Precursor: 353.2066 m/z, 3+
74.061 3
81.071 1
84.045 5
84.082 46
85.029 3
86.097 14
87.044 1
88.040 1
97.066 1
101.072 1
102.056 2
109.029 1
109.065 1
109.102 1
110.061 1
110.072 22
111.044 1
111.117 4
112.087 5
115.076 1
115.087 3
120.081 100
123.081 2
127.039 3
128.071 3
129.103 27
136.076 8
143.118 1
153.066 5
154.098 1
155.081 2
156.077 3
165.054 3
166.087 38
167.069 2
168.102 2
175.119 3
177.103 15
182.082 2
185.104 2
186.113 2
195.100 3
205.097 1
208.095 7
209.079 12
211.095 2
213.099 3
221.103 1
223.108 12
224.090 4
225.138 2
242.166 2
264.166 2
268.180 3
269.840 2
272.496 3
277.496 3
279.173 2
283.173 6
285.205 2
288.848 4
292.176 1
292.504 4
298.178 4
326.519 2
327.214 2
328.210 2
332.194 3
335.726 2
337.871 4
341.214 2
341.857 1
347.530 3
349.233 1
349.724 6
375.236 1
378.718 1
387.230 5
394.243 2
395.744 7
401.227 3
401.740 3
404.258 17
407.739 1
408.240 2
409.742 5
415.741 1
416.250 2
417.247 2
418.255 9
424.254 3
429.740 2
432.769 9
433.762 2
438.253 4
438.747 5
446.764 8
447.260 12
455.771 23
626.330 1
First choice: KRKREHGF - 98%
Mods: none
Error: +3.7 ppm
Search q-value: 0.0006
Protein's organism: Nitrospira moscoviensis
Observed mass: 1056.598 Da
Assignments:
- 84.045: E-H2O immonium
- 84.082: K-NH3 immonium
- 102.056: E immonium
- 110.072: H immonium
- 112.087: R-NH3 immonium
- 120.081: F immonium
- 166.087: y1+
- 205.097: y2-H2O+
- 223.108: y2+
- 268.180: b2-NH3+
- 285.205: b2+
- 341.214: b5-NH3++
- 347.530: precursor-NH3+++
- 349.724: b5++
- 409.742: b6-NH3++
- 418.255: b6++
- 438.253: b7-NH3++
- 446.764: b7++

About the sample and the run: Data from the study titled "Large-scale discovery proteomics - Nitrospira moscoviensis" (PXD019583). Species of origin: Nitrospira moscoviensis. Proteolysis: chymotrypsin. For these measurements the instrument was Q Exactive.